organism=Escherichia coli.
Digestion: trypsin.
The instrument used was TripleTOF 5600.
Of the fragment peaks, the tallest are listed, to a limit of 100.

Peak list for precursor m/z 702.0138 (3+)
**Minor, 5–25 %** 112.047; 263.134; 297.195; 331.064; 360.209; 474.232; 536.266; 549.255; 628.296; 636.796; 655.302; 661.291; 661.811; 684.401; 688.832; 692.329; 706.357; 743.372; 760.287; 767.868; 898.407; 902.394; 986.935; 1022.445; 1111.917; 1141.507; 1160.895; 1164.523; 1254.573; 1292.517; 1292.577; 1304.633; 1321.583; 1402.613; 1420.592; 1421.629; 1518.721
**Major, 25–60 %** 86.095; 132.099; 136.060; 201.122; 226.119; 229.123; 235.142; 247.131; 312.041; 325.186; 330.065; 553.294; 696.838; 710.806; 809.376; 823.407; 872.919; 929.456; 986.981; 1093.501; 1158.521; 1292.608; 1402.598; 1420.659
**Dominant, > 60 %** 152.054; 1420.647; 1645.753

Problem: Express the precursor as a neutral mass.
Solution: From (m/z − 1.00728) × 3 we get 2103.020 Da.

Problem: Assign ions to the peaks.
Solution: 247.13: y2, 360.21: y3, 684.40: y6, 1022.45: b9, 1093.50: b10, 1164.52: b11, 1292.58: b12, 1420.65: b13, 1645.75: b15, 872.92: b16(2+), 929.46: b17(2+), 986.98: b18(2+), 229.12: y2-H2O, 1402.61: b13-H2O, 235.14: a2, 86.10: imm(L/I)

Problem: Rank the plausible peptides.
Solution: VYAGNEHNHAAQQPQVLDI (prob. 0.99)

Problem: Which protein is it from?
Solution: Large ribosomal subunit protein uL13 (rplM, P0AA12), residues 124 to 142.

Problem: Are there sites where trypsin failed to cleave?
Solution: Zero.

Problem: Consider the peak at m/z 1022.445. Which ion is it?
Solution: m/z 1022.445 is identified as b9, representing the first 9 residues (VYAGNEHNH), charge 1+.

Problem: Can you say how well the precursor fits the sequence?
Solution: Referenced to the computed m/z of 702.0117, the error is +2.9 ppm.